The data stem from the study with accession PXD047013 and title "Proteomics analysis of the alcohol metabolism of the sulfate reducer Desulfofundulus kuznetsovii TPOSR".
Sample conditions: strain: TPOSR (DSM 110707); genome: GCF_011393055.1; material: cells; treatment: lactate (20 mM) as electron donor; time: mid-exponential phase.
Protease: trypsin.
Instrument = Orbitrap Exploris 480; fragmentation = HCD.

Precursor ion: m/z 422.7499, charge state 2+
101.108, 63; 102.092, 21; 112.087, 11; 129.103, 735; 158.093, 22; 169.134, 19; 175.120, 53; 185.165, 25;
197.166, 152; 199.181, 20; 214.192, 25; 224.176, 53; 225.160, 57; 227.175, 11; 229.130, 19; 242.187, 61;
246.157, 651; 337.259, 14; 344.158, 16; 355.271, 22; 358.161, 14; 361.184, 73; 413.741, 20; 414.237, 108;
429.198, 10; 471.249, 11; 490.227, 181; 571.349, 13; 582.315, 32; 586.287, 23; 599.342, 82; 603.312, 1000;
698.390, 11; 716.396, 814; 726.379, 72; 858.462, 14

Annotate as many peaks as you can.
y5 (603.31), y6 (716.40), y2 (246.16), y4 (490.23), p-NH3 2+ (414.24), b5 (599.34), y3 (361.18), a1 (101.11), b2 (242.19), b2-NH3 (225.16), y1 (175.12), b2-H2O (224.18), b5-NH3 (582.32), a2 (214.19), y5-NH3 (586.29), b3 (355.27), y1-NH3 (158.09), p-H2O 2+ (413.74), int. LL-CO (199.18), y2-NH3 (229.13), y3-NH3 (344.16), b3-H2O (337.26), int. LED (358.16), a5 (571.35), y6-H2O (698.39), immonium R-NH3 (112.09), int. LLED (471.25), int. LL (227.18), int. LEDA (429.20)

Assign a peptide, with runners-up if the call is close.
KLLEDAR (0.99)

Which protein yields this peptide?
3-methyl-2-oxobutanoate hydroxymethyltransferase (panB, A0A1M6DZG1, Desulfofundulus thermosubterraneus), residues 166 to 172.

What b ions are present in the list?
b2, b3 and b5.